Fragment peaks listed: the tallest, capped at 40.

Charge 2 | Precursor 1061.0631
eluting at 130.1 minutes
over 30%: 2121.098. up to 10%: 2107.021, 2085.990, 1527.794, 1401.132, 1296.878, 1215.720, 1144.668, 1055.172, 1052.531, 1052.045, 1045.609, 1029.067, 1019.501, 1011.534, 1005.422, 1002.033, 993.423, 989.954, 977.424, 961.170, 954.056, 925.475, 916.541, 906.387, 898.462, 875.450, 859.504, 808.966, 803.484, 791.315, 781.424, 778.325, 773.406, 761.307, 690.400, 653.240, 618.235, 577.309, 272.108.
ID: TVATSGNM[Oxidation]QAVELLLSTLEK
Confidence in the match: strong
Could also be: none
Molecular formula: C90H157N23O33S | Monoisotopic mass: 2120.1035 Da | Cleavages seen: 8 of 19 | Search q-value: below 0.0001 | Source protein: Interferon-induced helicase C domain-containing protein 1 (IFIH1, Q9BYX4) | Order not fixed by the main ion series: T1-A3, T4-M8, E12-L13, S16-K20
Peak annotations:
- y5, 577.309
- y6, 690.400
- b8-NH3, 761.307
- b8, 778.325
- y7, 803.484
- b9, 906.387
- y17^2+, 925.475
- b10, 977.424
- y19-NH3^2+, 1002.033
- y9, 1045.609
- p-H2O^2+, 1052.045
- p-NH3^2+, 1052.531
- y10, 1144.668
- y11, 1215.720
- b15-NH3, 1527.794
- p, 2121.098

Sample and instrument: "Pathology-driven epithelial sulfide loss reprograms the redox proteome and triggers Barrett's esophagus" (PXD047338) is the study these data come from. Taxon: Homo sapiens. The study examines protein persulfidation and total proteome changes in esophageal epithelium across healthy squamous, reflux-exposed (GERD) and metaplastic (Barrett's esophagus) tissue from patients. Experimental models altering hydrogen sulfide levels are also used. Sample conditions: material: esophageal biopsy. Protein cleavage by trypsin. Spectra were acquired on timsTOF Pro 2.